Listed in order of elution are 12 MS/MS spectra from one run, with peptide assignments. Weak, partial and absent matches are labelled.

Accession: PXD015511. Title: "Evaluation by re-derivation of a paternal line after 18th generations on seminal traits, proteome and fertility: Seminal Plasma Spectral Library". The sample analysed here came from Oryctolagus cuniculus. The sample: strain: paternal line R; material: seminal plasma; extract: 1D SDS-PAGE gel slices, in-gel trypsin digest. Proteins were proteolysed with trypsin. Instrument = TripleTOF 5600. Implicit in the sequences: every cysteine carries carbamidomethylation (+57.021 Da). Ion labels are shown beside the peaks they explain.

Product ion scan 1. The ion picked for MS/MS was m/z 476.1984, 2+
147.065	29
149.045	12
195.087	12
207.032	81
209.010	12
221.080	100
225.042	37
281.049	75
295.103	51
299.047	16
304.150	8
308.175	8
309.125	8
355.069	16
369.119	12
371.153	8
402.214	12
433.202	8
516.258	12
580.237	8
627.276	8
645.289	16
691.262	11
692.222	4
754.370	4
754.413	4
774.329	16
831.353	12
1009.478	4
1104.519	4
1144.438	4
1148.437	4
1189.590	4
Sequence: unassigned

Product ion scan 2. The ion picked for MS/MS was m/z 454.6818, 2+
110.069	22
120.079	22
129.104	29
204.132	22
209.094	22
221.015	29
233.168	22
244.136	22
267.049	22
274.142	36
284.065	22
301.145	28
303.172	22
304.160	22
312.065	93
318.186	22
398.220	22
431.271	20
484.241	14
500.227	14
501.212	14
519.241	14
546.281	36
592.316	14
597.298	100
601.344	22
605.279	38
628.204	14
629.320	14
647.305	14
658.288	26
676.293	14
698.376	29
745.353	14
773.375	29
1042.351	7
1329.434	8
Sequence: unidentified

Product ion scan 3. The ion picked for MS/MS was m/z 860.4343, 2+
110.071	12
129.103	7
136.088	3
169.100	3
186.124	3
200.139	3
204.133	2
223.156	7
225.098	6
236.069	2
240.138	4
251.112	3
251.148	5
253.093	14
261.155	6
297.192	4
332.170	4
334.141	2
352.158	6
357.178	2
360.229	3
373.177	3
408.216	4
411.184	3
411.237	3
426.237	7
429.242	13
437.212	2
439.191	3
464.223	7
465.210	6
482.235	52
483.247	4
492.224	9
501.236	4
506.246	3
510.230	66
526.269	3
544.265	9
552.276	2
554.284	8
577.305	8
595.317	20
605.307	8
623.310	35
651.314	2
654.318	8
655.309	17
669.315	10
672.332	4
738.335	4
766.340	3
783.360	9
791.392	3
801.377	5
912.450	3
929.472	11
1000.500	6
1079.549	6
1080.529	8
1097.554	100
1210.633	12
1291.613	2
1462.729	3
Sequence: unidentified

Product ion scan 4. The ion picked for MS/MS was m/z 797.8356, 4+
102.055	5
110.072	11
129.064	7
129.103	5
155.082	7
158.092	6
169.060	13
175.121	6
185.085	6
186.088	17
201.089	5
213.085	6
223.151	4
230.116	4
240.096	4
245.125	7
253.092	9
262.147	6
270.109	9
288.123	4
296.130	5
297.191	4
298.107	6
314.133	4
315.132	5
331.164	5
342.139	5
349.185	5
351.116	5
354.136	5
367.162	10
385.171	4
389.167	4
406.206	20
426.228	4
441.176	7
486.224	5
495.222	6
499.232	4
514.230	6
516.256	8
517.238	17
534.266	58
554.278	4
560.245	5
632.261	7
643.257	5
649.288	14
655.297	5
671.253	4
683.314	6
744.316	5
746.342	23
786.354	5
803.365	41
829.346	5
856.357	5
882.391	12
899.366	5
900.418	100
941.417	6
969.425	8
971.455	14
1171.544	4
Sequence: unidentified

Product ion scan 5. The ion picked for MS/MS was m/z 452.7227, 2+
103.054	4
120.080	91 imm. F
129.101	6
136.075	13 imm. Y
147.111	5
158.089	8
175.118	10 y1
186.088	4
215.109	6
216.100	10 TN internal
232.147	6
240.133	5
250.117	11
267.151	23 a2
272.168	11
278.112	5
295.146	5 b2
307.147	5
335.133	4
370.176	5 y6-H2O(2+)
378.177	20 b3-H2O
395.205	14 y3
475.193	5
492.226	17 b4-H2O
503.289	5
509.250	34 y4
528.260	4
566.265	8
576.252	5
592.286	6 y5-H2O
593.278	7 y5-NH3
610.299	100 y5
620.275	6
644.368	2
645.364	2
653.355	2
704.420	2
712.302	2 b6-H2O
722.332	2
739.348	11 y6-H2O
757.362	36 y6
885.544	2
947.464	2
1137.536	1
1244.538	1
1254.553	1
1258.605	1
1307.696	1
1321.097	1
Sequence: FFTNYGR (confidence 85%); alternatively none of these (confidence 15%)
Bond coverage: 5 of 6

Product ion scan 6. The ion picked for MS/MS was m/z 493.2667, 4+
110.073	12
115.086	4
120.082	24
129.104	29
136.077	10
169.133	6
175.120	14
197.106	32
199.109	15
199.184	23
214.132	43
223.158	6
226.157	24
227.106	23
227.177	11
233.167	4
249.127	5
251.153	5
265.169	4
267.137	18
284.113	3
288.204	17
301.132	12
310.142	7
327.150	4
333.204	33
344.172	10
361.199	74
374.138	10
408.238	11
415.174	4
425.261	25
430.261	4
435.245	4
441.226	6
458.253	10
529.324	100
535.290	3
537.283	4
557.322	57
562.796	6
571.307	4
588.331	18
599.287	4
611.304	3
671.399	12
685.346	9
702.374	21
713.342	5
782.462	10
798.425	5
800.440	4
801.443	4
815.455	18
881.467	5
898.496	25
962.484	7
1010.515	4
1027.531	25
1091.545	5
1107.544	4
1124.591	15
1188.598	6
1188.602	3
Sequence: not identified

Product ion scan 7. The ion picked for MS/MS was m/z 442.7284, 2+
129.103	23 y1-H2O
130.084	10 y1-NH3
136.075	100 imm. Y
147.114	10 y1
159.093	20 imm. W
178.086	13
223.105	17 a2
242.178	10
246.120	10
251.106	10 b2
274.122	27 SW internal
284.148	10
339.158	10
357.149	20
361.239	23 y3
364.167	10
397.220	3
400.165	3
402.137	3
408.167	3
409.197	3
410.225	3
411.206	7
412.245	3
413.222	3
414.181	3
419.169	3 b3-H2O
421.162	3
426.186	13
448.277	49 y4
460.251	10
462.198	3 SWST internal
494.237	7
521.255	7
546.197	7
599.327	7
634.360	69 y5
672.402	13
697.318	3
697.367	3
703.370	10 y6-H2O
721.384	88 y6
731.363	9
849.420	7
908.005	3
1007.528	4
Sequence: YSWSTLK (confidence 90%)
Bond coverage: 5 of 6; Protein match: Aldehyde oxidase 1 (AOX1, P80456)

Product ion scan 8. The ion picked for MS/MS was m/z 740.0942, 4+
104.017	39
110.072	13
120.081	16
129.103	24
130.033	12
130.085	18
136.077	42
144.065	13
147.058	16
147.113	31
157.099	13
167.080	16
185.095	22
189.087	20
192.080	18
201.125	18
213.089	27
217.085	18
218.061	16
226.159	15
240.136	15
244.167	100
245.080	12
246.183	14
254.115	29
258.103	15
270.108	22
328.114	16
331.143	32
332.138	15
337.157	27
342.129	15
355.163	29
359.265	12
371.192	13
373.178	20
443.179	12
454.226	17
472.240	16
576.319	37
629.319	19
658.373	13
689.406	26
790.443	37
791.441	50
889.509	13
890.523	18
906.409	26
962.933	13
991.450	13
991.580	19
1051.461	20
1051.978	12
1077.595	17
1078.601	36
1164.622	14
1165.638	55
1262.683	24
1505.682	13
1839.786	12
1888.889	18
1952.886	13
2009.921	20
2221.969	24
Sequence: unidentified

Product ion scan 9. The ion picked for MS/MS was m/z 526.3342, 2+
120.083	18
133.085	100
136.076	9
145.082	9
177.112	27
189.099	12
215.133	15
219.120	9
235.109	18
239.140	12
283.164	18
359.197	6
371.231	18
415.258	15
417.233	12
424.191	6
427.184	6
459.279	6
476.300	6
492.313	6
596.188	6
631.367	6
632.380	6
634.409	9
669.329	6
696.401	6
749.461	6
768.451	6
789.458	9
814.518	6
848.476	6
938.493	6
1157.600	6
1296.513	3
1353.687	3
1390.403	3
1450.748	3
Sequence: no peptide assigned

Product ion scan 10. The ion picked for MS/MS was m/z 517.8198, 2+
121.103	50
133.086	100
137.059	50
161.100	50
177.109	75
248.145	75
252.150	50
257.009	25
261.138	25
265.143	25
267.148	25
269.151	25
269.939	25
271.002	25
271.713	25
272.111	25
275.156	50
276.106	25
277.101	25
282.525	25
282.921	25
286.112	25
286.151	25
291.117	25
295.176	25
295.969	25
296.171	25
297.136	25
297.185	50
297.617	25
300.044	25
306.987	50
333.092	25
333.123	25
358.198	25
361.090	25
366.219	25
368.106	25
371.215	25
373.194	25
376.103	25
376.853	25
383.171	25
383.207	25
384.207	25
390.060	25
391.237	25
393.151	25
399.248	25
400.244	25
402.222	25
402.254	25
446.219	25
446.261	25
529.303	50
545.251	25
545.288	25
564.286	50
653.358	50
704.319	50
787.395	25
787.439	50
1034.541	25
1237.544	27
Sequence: no reliable match

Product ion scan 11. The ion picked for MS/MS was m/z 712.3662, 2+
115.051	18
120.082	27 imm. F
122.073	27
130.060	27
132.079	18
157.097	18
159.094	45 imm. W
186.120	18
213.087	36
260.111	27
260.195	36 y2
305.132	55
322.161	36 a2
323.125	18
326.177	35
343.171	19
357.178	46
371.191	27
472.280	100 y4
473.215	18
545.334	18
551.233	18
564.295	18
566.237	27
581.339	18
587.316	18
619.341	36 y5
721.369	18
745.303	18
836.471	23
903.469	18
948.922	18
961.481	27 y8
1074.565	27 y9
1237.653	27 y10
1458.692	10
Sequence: WYLENVFPDLK (confidence 90%)
Bond coverage: 6 of 10; Protein match: Polypeptide N-acetylgalactosaminyltransferase (GALNT5, G1SWQ5)

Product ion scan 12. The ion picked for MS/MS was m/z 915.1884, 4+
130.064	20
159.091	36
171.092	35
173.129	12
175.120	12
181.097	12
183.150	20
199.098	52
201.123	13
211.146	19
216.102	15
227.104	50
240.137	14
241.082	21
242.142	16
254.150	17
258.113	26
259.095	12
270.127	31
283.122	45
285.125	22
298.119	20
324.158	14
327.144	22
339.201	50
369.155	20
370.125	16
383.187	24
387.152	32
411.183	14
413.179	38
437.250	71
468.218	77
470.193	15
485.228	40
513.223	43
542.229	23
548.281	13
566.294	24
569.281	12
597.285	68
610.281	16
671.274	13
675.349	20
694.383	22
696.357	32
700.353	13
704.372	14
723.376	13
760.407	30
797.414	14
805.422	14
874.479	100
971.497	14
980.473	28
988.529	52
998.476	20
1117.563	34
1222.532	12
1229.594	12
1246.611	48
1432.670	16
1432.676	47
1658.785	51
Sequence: no peptide assigned